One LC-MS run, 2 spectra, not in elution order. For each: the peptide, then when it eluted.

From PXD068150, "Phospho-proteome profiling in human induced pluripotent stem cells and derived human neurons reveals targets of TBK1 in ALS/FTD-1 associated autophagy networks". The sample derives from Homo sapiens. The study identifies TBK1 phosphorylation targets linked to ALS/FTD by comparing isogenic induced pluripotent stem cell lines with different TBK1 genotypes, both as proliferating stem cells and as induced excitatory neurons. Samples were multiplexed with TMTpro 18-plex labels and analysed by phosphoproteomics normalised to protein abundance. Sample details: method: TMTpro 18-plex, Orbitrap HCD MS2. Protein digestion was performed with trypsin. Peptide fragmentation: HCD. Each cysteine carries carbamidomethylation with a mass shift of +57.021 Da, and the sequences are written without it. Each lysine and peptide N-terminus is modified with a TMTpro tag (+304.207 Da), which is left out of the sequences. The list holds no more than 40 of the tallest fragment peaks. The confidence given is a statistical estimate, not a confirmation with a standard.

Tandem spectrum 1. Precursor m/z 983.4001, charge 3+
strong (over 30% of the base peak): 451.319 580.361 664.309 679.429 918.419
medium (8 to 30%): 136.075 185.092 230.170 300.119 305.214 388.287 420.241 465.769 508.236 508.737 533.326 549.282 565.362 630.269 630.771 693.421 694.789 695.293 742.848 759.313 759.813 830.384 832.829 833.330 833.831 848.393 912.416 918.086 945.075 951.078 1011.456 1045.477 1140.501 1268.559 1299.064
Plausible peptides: {"EDDPSYEQS[Phospho]S[Phospho]GEDDGGHVEK": "very high"}
Marked peaks:
imm. Y: 136.075
internal-PS: 185.092
internal-DPS: 300.119
whole tag: 305.214
y(1): 451.319
y(6)++: 465.769
b(2): 549.282
y(2): 580.361
b(3): 664.309
y(3): 679.429
b(5)-H2O: 830.384
b(5): 848.393
b(6): 1011.456
b(7): 1140.501
b(8): 1268.559
Elution time: 125.0 minutes

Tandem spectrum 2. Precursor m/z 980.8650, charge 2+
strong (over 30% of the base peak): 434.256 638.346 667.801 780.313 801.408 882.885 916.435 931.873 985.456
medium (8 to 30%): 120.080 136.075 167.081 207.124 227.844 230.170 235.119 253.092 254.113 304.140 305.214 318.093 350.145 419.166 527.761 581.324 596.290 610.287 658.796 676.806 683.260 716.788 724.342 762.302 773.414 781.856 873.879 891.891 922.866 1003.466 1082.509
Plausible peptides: {"EFGYDS[Phospho]PHDLDS[Phospho]D": "very high"}
Marked peaks:
imm. F: 120.080
imm. Y: 136.075
internal-PH-CO: 207.124
internal-PH: 235.119
internal-HD: 253.092
whole tag: 305.214
y(3)-H3PO4: 318.093
internal-PHD: 350.145
b(1): 434.256
b(2): 581.324
b(8)-H3PO4++: 610.287
b(3): 638.346
b(9)-H3PO4++: 667.801
y(6)-H3PO4: 683.260
b(9)++: 716.788
b(10)-H3PO4++: 724.342
a(4): 773.414
y(7)-H3PO4: 780.313
b(11)-H3PO4++: 781.856
b(4): 801.408
b(5): 916.435
precursor-H3PO4++: 931.873
b(6)-H3PO4: 985.456
b(7)-H3PO4: 1082.509
Elution time: 178.2 minutes